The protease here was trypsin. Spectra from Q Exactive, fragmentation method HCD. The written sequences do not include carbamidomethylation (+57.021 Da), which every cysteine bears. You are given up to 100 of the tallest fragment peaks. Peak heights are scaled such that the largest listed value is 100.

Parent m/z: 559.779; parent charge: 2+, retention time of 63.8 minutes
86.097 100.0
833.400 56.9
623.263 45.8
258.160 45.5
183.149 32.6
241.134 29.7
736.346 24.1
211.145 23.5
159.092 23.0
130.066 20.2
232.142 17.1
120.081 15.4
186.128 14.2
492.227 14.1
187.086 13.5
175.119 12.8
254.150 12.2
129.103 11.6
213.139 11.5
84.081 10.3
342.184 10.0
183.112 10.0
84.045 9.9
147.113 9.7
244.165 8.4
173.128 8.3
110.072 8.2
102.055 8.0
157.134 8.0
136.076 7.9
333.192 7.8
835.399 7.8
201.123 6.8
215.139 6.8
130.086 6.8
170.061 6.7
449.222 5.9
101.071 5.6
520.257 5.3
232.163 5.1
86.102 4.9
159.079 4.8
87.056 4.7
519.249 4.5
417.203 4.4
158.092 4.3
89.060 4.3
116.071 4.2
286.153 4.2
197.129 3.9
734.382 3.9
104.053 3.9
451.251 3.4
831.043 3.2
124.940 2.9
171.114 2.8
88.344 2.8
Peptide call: WVPLMMEGR (99%)
Mods: none
Elemental formula: C50H79N13O12S2
Calculated mass: 1117.5413 Da
Share of listed intensity explained: 59%
Bonds covered: 6 of 8
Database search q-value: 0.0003
Residues whose order the peaks leave open: W1-V2, M6-E7
Peak labels:
  84.045 imm. E-H2O
  86.097 imm. L/I
  102.055 imm. E
  104.053 imm. M
  158.092 y1-NH3
  159.092 imm. W
  175.119 y1
  183.149 int. PL-CO
  197.129 int. VP
  211.145 int. PL
  232.142 y2
  258.160 a2
  286.153 b2
  342.184 int. PLM
  417.203 y7 2+
  492.227 y4
  623.263 y5
  736.346 y6
  833.400 y7